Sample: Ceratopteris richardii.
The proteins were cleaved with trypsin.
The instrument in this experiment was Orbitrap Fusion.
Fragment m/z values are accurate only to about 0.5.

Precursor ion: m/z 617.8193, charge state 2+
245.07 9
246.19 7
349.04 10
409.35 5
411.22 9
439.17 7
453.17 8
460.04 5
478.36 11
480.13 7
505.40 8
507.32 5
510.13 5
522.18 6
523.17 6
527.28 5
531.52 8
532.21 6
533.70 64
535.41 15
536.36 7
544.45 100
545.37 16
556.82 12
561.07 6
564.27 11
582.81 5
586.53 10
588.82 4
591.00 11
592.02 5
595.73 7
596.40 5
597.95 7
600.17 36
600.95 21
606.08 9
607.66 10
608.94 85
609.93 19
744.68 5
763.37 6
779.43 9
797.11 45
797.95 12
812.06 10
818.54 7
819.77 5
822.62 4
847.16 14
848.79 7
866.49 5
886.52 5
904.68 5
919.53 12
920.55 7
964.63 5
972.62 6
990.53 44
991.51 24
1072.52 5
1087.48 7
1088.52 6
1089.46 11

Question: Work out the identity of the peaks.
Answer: 349.04: y(3), 478.36: y(4), 818.54: y(7), 919.53: y(8), 990.53: y(9), 1087.48: y(10), 544.45: y(10)++, 245.07: b(2), 886.52: b(8), 972.62: y(9)-H2O, 535.41: y(10)-H2O++, 608.94: precursor-H2O++, 920.55: y(8) isotope, 991.51: y(9) isotope

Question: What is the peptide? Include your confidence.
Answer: FPATNLLESDK 0.99

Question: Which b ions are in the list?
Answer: b2 and b8.